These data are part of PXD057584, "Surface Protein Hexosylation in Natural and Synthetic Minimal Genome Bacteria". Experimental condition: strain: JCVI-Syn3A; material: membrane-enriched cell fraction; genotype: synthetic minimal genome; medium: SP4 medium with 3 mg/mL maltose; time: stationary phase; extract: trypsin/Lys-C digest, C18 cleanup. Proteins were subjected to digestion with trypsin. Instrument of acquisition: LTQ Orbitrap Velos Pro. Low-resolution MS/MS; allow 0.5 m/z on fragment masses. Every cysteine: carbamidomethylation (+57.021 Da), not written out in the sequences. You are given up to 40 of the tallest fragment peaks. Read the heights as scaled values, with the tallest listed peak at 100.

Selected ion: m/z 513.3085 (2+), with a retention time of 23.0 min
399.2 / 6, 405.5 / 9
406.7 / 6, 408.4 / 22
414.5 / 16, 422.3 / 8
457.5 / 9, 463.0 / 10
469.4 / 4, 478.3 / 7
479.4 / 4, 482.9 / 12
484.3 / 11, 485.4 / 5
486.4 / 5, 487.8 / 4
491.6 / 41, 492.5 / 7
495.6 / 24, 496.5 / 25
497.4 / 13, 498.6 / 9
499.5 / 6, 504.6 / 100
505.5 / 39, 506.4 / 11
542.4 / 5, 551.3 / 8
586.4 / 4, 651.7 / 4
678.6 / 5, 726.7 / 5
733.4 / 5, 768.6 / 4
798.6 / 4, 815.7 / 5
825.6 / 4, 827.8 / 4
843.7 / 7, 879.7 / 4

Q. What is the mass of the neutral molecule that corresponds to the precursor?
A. Take the m/z, subtract 1.00728, multiply what remains by 2, and you get 1024.602 Da.

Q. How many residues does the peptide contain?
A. It contains 9 residues.

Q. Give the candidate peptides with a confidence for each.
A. TPTNKPVIR (probable, 95%)

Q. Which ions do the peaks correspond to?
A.
484.3  y4
414.5  y7++
463.0  y8++
542.4  b5
504.6  parent-H2O++
485.4  y4 13C

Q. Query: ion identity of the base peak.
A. m/z 504.6 corresponds to parent-H2O++, i.e. the whole peptide after loss of water.